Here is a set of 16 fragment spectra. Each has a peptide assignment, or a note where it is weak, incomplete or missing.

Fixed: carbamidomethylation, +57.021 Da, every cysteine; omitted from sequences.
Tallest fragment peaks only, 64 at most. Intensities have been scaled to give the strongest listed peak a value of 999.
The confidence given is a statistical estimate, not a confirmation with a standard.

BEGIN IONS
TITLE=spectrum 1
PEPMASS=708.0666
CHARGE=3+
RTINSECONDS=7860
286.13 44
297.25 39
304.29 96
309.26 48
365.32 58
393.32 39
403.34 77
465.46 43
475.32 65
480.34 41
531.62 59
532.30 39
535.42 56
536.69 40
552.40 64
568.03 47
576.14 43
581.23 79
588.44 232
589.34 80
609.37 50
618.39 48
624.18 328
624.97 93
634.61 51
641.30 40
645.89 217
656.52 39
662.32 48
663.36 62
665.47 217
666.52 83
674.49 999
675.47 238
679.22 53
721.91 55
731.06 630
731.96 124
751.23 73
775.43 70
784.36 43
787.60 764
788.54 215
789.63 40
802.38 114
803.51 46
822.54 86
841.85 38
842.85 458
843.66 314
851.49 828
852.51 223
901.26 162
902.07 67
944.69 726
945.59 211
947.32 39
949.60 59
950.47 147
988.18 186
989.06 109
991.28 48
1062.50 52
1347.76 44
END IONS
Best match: FSSVQLLGDLLFHISGVTGK[Label:2H(4)] - confident
PTMs: a SILAC label on K20; Precursor error: +0.4 ppm; From protein: Stalled ribosome sensor GCN1 (GCN1, Q92616); Residues: 1833-1852
Explained peaks: y3 (309.26), y5 (465.46), y6 (552.40), y7 (665.47), y8 (802.38), y9 (949.60), y9²⁺ (475.32), y10 (1062.50), y11²⁺ (588.44), y12²⁺ (645.89), y13 (1347.76), y13²⁺ (674.49), y14²⁺ (731.06), y15²⁺ (787.60), y16²⁺ (851.49), y17²⁺ (901.26), y18²⁺ (944.69), y19²⁺ (988.18), b6 (662.32), b7 (775.43), b9 (947.32), b3-H2O (304.29), y7 13C (666.52), y8 13C (803.51)

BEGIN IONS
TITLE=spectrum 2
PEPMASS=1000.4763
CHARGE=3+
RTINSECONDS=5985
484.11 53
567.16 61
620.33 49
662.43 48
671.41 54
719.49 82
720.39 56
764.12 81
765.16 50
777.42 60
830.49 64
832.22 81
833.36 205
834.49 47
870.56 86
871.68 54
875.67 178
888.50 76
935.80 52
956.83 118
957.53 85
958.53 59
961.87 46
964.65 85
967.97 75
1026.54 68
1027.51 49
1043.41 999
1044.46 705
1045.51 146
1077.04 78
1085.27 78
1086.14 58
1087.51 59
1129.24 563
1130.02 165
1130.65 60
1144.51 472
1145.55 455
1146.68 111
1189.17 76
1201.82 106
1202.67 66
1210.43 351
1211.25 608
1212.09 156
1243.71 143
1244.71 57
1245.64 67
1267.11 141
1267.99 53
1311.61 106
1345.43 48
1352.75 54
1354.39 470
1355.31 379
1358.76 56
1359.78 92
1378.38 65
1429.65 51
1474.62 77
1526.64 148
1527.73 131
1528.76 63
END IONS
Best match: YESSLYSQEYSK[Label:13C(6)15N(2)]PADVTPLNGFSEGSK[Label:13C(6)15N(2)] - confident
PTMs: a heavy SILAC label on K12 and a heavy SILAC label on K27; Precursor error: +0.5 ppm; From protein: Microtubule-associated protein 1B (MAP1B, P46821); Residues: 1165-1191
Explained peaks: y6 (662.43), y7 (719.49), y8 (833.36), y10 (1043.41), y11 (1144.51), y12 (1243.71), y13 (1358.76), y14 (1429.65), y15 (1526.64), y15²⁺ (764.12), y16²⁺ (832.22), y17²⁺ (875.67), y18²⁺ (956.83), y21²⁺ (1129.24), y22²⁺ (1210.43), y23²⁺ (1267.11), y25²⁺ (1354.39), b7 (830.49), b9 (1087.51), y10-NH3 (1026.54), y22-H2O²⁺ (1201.82), y8 13C (834.49), y10 13C (1044.46), y12 13C (1244.71), y15 13C (1527.73)

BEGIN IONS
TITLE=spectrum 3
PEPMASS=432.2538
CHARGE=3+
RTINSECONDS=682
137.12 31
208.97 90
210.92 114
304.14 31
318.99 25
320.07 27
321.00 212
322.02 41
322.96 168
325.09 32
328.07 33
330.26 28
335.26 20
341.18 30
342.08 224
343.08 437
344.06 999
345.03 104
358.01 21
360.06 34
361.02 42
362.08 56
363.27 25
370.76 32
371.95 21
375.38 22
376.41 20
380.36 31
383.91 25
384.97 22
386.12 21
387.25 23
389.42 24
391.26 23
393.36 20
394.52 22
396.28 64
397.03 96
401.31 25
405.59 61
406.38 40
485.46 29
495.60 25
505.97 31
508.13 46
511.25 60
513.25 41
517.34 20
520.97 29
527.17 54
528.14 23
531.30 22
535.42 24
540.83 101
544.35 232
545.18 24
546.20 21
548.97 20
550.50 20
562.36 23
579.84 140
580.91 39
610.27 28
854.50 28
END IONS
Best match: K[Label:13C(6)15N(2)]APK[Label:13C(6)15N(2)]EDVDAAVK[Label:13C(6)15N(2)] - confident
PTMs: a heavy SILAC label on K1, a heavy SILAC label on K4 and a heavy SILAC label on K12; Precursor error: +3.2 ppm; From protein: Bifunctional glutamate/proline--tRNA ligase (EPRS1, P07814); Residues: 771-782
Explained peaks: y4 (396.28), y5 (511.25), y6 (610.27), y8 (854.50), y10²⁺ (544.35), y11²⁺ (579.84), b6²⁺ (343.08)

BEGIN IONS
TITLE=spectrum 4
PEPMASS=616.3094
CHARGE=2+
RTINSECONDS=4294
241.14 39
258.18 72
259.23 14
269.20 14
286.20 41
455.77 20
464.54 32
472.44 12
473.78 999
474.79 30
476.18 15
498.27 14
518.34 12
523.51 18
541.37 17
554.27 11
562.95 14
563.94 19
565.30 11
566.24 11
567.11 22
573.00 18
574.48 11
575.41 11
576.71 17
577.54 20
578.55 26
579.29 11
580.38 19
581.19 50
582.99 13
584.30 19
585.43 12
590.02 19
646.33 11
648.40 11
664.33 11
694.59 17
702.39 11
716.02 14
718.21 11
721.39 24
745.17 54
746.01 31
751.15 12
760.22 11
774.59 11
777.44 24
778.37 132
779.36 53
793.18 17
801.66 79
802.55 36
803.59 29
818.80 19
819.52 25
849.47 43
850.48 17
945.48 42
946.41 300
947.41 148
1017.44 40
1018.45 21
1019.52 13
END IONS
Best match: WVPAGGSTGFSR[Label:13C(6)15N(4)] - confident
PTMs: a heavy SILAC label on R12; Precursor error: +1.8 ppm; From protein: Protein enabled homolog (ENAH, Q8N8S7); Residues: 23-34
Explained peaks: y7 (721.39), y8 (778.37), y9 (849.47), y10 (946.41), y10²⁺ (473.78), b2 (286.20), a2 (258.18), y8 13C (779.36), y9 13C (850.48), y10 13C (947.41)

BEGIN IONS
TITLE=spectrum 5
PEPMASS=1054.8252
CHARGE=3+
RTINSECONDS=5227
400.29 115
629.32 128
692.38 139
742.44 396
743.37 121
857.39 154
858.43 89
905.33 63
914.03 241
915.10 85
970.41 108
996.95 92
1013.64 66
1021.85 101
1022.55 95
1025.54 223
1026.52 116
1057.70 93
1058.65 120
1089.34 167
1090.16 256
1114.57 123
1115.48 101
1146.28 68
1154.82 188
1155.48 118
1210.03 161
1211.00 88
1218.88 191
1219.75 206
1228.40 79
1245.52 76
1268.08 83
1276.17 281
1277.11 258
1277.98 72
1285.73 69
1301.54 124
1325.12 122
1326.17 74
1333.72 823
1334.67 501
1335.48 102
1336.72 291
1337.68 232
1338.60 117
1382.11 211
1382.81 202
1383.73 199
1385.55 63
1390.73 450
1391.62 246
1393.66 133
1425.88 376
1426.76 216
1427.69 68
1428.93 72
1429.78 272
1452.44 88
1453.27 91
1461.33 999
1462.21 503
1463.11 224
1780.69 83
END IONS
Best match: LQAALDDEEAGGR[Label:13C(6)15N(4)]PAM[Oxidation]EPGNGSLDLGGDSAGR[Label:13C(6)15N(4)] - confident
PTMs: a heavy SILAC label on R13, oxidation on M16 and a heavy SILAC label on R32; Precursor error: +3.3 ppm; From protein: Heterogeneous nuclear ribonucleoprotein U (HNRNPU, Q00839); Residues: 38-69
Explained peaks: y4 (400.29), y7 (629.32), y8 (742.44), y9 (857.39), y10 (970.41), y11 (1057.70), y12 (1114.57), y13 (1228.40), y14 (1285.73), y15 (1382.81), y19²⁺ (914.03), y20²⁺ (996.95), y25²⁺ (1218.88), y26²⁺ (1276.17), y27²⁺ (1333.72), b13 (1336.72), b17 (1780.69), b28²⁺ (1382.11), y29²⁺ or b29²⁺ (1425.88), b30-H2O²⁺ or y30-H2O²⁺ (1452.44), y30²⁺ or b30²⁺ (1461.33), y8 13C (743.37), y9 13C (858.43), y12 13C (1115.48), b13 13C (1337.68), y15 13C (1383.73)

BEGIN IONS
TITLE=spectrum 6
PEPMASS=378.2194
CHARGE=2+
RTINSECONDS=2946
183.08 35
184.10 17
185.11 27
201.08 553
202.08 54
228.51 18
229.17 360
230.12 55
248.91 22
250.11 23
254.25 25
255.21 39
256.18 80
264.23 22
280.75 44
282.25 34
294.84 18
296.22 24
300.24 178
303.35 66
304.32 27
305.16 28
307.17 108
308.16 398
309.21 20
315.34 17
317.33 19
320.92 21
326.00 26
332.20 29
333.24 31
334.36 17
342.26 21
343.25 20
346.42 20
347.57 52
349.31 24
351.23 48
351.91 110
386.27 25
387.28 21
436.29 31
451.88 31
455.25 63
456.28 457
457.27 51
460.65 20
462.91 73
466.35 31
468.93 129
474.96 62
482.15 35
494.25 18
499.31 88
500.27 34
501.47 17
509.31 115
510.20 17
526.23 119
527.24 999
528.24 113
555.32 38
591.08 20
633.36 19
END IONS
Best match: DLASIAR[Label:13C(6)15N(4)] - confident
PTMs: a heavy SILAC label on R7; Precursor error: +3.9 ppm; From protein: Thrombospondin-1 (THBS1, P07996); Residues: 190-196
Explained peaks: y1 (185.11), y2 (256.18), y4 (456.28), y5 (527.24), b2 (229.17), b3 (300.24), y3-H2O (351.23), y5-H2O (509.31), b3-H2O (282.25), a2 (201.08), y4 13C (457.27), y5-H2O 13C (510.20), y5 13C (528.24)

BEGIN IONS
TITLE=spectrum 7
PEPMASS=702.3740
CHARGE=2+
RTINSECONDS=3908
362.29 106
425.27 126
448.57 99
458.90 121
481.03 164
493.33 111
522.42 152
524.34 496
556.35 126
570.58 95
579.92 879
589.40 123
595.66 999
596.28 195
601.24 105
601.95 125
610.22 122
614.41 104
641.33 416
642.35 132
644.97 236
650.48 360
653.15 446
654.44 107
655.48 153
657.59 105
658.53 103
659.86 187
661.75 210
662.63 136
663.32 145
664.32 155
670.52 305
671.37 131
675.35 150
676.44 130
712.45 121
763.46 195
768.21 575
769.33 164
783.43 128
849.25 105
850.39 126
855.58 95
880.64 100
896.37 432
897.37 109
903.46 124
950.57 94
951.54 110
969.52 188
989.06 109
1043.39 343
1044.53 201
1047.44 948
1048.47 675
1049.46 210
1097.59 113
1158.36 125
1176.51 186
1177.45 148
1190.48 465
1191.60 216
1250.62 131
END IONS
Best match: NIEPTHAPFIEK[Label:13C(6)15N(2)] - confident
PTMs: a heavy SILAC label on K12; Precursor error: -0.1 ppm; From protein: Microtubule-actin cross-linking factor 1, isoforms 6/7 (MACF1, O94854); Residues: 3075-3086
Explained peaks: y5 (641.33), y6 (712.45), y7 (849.25), y7²⁺ (425.27), y8 (950.57), y9 (1047.44), y9²⁺ (524.34), y10 (1176.51), b7 (763.46), y5 13C (642.35), y9 13C (1048.47), y10 13C (1177.45)

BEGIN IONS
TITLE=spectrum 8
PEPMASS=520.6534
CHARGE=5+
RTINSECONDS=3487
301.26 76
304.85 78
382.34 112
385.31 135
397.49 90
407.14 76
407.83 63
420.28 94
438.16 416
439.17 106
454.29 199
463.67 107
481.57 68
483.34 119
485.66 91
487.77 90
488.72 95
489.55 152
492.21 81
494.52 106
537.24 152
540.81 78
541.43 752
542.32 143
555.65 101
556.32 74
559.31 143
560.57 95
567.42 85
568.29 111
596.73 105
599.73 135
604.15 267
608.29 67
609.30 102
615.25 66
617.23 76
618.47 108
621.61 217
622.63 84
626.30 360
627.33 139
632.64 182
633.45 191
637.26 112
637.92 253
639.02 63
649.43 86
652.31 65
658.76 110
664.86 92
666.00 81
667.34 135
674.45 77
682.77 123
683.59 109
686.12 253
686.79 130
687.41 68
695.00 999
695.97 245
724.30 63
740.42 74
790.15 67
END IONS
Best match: ADK[Label:13C(6)15N(2)]DYHFK[Label:13C(6)15N(2)]VDNDENEHQLSLR[Label:13C(6)15N(4)] - confident
PTMs: a heavy SILAC label on K3, a heavy SILAC label on K8 and a heavy SILAC label on R21; Precursor error: -0.1 ppm; From protein: Nucleophosmin (NPM1, P06748); Residues: 25-45
Explained peaks: y3 (385.31), y5 (626.30), y11²⁺ (682.77), y12²⁺ (740.42), y13²⁺ (790.15), b4 (438.16), b5²⁺ (301.26), b10²⁺ (618.47), y5-H2O (608.29), y5-NH3 or b10-H2O²⁺ (609.30), b4 13C (439.17), y5 13C (627.33)

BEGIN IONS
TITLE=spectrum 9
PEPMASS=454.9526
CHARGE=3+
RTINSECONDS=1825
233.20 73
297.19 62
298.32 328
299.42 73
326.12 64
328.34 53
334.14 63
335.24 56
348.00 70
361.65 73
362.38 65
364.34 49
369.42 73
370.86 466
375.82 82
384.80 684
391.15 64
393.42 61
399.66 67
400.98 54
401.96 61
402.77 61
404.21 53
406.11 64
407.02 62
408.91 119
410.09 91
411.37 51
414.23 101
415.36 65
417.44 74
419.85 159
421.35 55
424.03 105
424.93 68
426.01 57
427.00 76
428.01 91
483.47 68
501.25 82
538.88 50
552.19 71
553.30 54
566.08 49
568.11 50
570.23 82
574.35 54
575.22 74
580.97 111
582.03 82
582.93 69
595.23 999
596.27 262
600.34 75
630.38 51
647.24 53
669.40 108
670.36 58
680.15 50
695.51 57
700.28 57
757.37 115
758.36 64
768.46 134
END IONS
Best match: K[Label:13C(6)15N(2)]K[Label:13C(6)15N(2)]EVPAVPETLK[Label:13C(6)15N(2)] - fairly confident
PTMs: a heavy SILAC label on K1, a heavy SILAC label on K2 and a heavy SILAC label on K12; Precursor error: +1.1 ppm; From protein: Large ribosomal subunit protein uL30 (RPL7, P18124); Residues: 8-19
Explained peaks: y5 (595.23), y5²⁺ (298.32), b4 (501.25), b6 (669.40), b7 (768.46), b7²⁺ (384.80), b7-H2O²⁺ (375.82), y5 13C (596.27), b6 13C (670.36)

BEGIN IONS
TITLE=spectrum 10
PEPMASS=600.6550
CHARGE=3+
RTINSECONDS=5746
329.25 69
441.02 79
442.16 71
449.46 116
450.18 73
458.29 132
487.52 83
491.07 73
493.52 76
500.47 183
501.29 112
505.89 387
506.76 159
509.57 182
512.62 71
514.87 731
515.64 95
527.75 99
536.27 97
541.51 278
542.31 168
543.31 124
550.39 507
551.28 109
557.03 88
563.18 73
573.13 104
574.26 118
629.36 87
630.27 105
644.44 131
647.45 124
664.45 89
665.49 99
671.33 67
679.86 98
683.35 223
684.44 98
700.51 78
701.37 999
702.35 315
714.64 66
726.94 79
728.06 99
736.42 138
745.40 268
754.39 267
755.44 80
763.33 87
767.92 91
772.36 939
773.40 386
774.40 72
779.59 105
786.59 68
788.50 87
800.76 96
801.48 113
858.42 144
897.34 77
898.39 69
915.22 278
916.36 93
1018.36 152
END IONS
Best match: FR[Label:13C(6)15N(4)]QDLMNIAGTTLSSK[Label:13C(6)15N(2)] - confident
PTMs: a heavy SILAC label on R2 and a heavy SILAC label on K16; Precursor error: +3.6 ppm; From protein: T-complex protein 1 subunit beta (CCT2, P78371); Residues: 155-170
Explained peaks: y3 (329.25), y5 (543.31), y6 (644.44), y7 (701.37), y8 (772.36), y10²⁺ (500.47), b6 (801.48), b7²⁺ (458.29), b8²⁺ (514.87), b9²⁺ (550.39), b11²⁺ (629.36), b13²⁺ (736.42), y7-H2O (683.35), b7-H2O (897.34), b8-H2O²⁺ (505.89), y13²⁺ or b12²⁺ (679.86), y7-H2O 13C (684.44), y7 13C (702.35), y8 13C (773.40)

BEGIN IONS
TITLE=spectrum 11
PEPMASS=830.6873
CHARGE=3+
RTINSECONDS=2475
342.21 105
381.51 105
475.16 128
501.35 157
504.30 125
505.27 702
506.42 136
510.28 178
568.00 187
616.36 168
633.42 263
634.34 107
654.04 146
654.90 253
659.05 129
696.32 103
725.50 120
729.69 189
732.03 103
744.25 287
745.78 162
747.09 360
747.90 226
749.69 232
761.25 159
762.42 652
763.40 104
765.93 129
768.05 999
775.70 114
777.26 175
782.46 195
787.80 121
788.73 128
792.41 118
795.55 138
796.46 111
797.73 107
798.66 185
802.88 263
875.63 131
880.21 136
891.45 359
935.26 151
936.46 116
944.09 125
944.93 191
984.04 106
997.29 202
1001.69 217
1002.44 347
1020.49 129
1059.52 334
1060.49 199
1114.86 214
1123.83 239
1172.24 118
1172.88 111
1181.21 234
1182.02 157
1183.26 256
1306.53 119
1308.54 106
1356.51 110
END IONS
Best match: GADEDDEK[Label:13C(6)15N(2)]EWGDDEEEQPSK[Label:13C(6)15N(2)]R[Label:13C(6)15N(4)] - confident
PTMs: a heavy SILAC label on K8, a heavy SILAC label on K20 and a heavy SILAC label on R21; Precursor error: +3.5 ppm; From protein: Spliceosome associated factor 3, U4/U6 recycling protein (SART3, Q15020); Residues: 624-644
Explained peaks: y4 (505.27), y5 (633.42), y6 (762.42), y7 (891.45), y8 (1020.49), y12²⁺ (747.09), y14²⁺ (880.21), y15²⁺ (944.93), y16²⁺ (1002.44), y17²⁺ (1059.52), b9 (997.29), y5-NH3 (616.36), y4 13C (506.42), y5 13C (634.34), y6 13C (763.40)

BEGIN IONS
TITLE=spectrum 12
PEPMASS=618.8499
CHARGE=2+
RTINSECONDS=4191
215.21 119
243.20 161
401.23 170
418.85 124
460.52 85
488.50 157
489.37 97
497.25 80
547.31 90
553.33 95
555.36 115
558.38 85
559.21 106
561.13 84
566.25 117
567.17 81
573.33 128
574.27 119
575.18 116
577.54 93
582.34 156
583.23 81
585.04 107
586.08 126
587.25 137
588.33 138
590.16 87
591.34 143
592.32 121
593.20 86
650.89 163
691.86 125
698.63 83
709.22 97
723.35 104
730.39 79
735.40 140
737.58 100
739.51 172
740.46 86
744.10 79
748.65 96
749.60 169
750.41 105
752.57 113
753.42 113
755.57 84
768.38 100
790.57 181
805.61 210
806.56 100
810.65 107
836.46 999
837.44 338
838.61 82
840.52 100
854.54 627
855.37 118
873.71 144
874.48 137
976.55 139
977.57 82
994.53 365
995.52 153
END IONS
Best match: IEGTPLETIQK[Label:13C(6)15N(2)] - tentative
Explained peaks: y4 (497.25), y6 (739.51), y7 (836.46), y7²⁺ (418.85), y9 (994.53), b2 (243.20), b4 (401.23), y9-H2O (976.55), a2 (215.21), y7 13C (837.44), y9 13C (995.52)

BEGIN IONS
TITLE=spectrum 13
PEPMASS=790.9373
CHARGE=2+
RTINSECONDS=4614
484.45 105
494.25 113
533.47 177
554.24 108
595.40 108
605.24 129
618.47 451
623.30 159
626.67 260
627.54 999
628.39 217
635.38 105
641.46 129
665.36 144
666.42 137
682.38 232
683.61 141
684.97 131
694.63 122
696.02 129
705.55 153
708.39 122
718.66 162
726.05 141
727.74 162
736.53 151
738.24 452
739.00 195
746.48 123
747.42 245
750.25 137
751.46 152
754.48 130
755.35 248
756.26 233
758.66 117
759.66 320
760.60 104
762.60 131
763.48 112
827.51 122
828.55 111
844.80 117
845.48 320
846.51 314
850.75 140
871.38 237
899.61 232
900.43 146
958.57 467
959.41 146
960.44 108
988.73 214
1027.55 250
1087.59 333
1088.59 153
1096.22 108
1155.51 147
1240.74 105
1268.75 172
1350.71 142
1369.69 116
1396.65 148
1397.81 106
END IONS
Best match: VIDR[Label:13C(6)15N(4)]ELYQQLQR[Label:13C(6)15N(4)] - confident
PTMs: a heavy SILAC label on R4 and a heavy SILAC label on R12; Precursor error: +1.0 ppm; From protein: Plectin (PLEC, Q15149); Residues: 3128-3139
Explained peaks: y4 (554.24), y5 (682.38), y6 (845.48), y7 (958.57), y8 (1087.59), y9²⁺ (627.54), y10²⁺ (684.97), b4 (494.25), b5 (623.30), b6 (736.53), b7 (899.61), b8 (1027.55), b10 (1268.75), y5-NH3 (665.36), y9-H2O²⁺ (618.47), y10-H2O (1350.71), a5 (595.40), a10 (1240.74), b7 13C (900.43), y7 13C (959.41), y8 13C (1088.59)

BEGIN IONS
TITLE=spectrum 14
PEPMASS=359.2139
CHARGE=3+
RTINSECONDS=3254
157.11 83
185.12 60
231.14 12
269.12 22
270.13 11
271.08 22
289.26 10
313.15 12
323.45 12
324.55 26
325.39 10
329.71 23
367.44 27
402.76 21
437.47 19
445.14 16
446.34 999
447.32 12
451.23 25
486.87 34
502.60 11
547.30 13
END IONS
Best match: AISAANLHLR[Label:13C(6)15N(4)] - confident
PTMs: a heavy SILAC label on R10; Precursor error: +2.3 ppm; From protein: Pre-mRNA-processing-splicing factor 8 (PRPF8, Q6P2Q9); Residues: 2077-2086
Explained peaks: y6²⁺ (367.44), y7²⁺ (402.76), y7³⁺ (269.12), a2 (157.11), y8²⁺ or b9²⁺ (446.34)

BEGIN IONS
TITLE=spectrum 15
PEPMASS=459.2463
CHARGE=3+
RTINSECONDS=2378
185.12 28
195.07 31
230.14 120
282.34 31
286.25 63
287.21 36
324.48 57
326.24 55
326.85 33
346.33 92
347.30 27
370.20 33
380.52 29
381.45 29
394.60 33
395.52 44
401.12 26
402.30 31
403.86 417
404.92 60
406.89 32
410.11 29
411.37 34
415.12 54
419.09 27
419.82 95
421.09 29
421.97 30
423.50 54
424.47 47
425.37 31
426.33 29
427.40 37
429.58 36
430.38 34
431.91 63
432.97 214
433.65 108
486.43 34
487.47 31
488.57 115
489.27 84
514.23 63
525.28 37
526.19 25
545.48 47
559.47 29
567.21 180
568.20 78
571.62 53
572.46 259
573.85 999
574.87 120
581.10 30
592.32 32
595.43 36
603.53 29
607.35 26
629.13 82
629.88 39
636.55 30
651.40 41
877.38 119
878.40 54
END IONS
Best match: TQGLVPEHVETR[Label:13C(6)15N(4)] - confident
PTMs: a heavy SILAC label on R12; Precursor error: +2.9 ppm
Explained peaks: y1 (185.12), y3 (415.12), y4 (514.23), y7 (877.38), y8²⁺ (488.57), y10²⁺ (573.85), b2 (230.14), y11-H2O³⁺ or y11-NH3³⁺ (419.82), y11-H2O²⁺ or y11-NH3²⁺ (629.13), y7 13C (878.40)

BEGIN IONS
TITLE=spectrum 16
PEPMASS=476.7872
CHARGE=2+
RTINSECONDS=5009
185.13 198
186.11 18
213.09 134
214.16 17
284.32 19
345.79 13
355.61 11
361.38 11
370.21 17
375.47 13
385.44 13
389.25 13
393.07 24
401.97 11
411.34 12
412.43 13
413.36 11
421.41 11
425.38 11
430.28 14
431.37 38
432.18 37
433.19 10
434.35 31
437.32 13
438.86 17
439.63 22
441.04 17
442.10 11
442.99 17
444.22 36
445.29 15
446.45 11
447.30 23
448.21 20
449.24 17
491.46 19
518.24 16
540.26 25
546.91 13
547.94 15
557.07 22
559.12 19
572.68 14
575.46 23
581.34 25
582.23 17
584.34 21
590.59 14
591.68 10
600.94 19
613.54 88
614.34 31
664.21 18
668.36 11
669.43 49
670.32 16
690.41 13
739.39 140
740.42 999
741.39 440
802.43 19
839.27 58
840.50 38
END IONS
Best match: IVAEEFLK[Label:2H(4)] - confident
PTMs: a SILAC label on K8; Precursor error: +2.1 ppm; From protein: Actin-related protein 2/3 complex subunit 4 (ARPC4, P59998); Residues: 159-166
Explained peaks: y4 (540.26), y5 (669.43), y6 (740.42), y7 (839.27), b2 (213.09), a2 (185.13), y5 13C (670.32), y6 13C (741.39)

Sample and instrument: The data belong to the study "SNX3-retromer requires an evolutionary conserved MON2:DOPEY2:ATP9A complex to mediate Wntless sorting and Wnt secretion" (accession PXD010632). Origin (species): Homo sapiens. The study identifies interaction partners of the retromer-associated sorting nexin SNX3 in human cells to understand how SNX3-retromer sorts the Wnt chaperone Wntless. GFP, GFP-SNX3 and GFP-SNX12 expressing RPE-1 cells were SILAC-labelled, immunoisolated with GFP traps, pooled and analysed together in one multiplexed LC-MS/MS dataset. SILAC-labelled (light/medium/heavy) RPE-1 cells lysed in NP40 buffer; GFP nanotrap immunoisolation; pooled beads eluted in LDS buffer; SDS-PAGE separation; LC-MS/MS on LTQ Orbitrap Velos. Conditions of this sample: strain: RPE-1; material: cell lysate; extract: GFP nanotrap immunoprecipitation; silac channels: GFP (light), GFP-SNX3 (medium), GFP-SNX12 (heavy). Proteins were proteolysed with trypsin. Instrument used: LTQ Orbitrap Velos. Fragmentation used: CID. The fragment scans are low resolution (about ±0.5 m/z).